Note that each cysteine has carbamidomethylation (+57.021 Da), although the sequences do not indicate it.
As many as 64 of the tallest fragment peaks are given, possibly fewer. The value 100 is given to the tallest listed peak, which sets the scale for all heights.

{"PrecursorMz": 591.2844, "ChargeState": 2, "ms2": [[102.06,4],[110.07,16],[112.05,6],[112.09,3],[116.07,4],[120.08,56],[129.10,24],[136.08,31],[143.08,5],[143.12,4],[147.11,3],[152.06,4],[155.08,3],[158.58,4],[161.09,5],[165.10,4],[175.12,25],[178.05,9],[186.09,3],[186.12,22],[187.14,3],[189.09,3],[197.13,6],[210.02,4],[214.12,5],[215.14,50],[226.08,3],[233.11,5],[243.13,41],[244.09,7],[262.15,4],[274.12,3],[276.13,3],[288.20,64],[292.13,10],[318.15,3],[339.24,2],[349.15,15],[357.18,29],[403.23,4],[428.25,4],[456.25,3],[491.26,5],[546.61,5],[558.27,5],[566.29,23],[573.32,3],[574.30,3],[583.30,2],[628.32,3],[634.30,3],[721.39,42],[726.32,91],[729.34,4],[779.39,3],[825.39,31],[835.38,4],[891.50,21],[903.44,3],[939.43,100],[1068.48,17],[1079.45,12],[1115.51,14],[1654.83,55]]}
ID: LENVCYDIR - 99%
Modified residues: only the fixed ones; Calculated mass: 1180.5547 Da; Error: -0.3 ppm; Explained intensity: 58%; Protein match: Glutamate-pyruvate aminotransferase AlaA (alaA, P0A959); Protein's organism: Escherichia coli; Measured neutral mass: 1180.554 Da; Residues the ladder does not order: none
Fragment ions: {"102.06": "E immonium", "112.09": "R-17 immonium", "136.08": "Y immonium", "175.12": "y1", "186.12": "internal NV-28", "214.12": "internal NV", "215.14": "a2", "226.08": "internal EN-18", "243.13": "b2", "244.09": "internal EN", "288.20": "y2", "357.18": "b3", "403.23": "y3", "428.25": "a4", "456.25": "b4", "566.29": "y4", "726.32": "y5", "825.39": "y6", "939.43": "y7", "1068.48": "y8"}

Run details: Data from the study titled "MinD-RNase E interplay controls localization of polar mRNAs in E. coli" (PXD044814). This sample is of Escherichia coli origin. Sample details: strain: chi1488 (minicell-producing); material: minicells (cell poles); extract: anti-GFP pull-down of MS2-GFP-bound RNA, on-bead tryptic digest. Digest: trypsin. The spectra were recorded on Q Exactive Plus. These are deconvoluted peaks, so an ion of higher charge, the precursor included, can appear at its 1+ m/z.